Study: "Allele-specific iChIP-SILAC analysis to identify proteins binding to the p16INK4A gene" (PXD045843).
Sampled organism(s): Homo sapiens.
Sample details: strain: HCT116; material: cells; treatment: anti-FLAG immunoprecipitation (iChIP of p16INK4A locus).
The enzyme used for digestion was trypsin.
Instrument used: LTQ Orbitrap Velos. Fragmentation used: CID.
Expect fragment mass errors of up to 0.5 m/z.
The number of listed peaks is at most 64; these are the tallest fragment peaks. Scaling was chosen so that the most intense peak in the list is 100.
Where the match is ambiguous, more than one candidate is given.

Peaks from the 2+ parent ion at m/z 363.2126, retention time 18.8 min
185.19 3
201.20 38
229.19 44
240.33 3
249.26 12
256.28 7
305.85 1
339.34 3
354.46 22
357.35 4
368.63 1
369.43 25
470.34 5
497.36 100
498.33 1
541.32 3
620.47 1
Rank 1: DIGAIAR[Label:13C(6)15N(4)]
How sure: low
Competing matches: DLGALAR[Label:13C(6)15N(4)] (low)
Leucine and isoleucine cannot be told apart here.
Precursor neutral mass: 724.411 Da
Fragment annotation for the first candidate: 185.19 y1+, 201.20 a2+, 229.19 b2+, 249.26 y5++, 256.28 y2+, 339.34 b4-H2O+, 354.46 prec-H2O++, 357.35 b4+, 369.43 y3+, 470.34 b5+, 497.36 y5+, 498.33 y5+ M+1, 541.32 b6+